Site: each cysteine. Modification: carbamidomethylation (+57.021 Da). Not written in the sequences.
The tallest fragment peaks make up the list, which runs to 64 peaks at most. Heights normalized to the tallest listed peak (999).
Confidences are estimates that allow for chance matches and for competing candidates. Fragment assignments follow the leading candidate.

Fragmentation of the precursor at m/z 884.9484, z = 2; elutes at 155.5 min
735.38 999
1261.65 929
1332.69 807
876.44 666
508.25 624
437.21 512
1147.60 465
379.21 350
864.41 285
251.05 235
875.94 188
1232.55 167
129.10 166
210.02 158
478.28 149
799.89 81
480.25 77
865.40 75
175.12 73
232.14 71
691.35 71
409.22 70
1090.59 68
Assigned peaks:
735.38	y14 2+
1261.65	y12
1332.69	y13
876.44	p-NH3 2+
508.25	b5
437.21	b4
1147.60	y11
379.21	y3
875.94	p-H2O 2+
478.28	y4
799.89	y15 2+
480.25	a5
175.12	y1
232.14	y2
1090.59	y10
Peptide matches:
- AVEHANGGEEIALVFGR (prob. 0.99)
Mods: none
Backbone bonds with an ion: 10 of 16
From protein: tRNA (cytidine/uridine-2'-O-)-methyltransferase TrmJ (trmJ, Q88PL1)
Position in protein: 100-116
Measured neutral mass: 1767.882 Da

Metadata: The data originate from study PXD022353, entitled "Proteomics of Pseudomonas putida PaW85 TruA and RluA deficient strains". Taxon: Pseudomonas putida KT2440. The sample: strain: PaW85 (KT2440 isogenic); material: whole cells; genotype: wild type; medium: M9 glucose + casamino acids; time: mid-log phase. The proteins had been digested by trypsin. Mass spectrometer used: LTQ Orbitrap XL.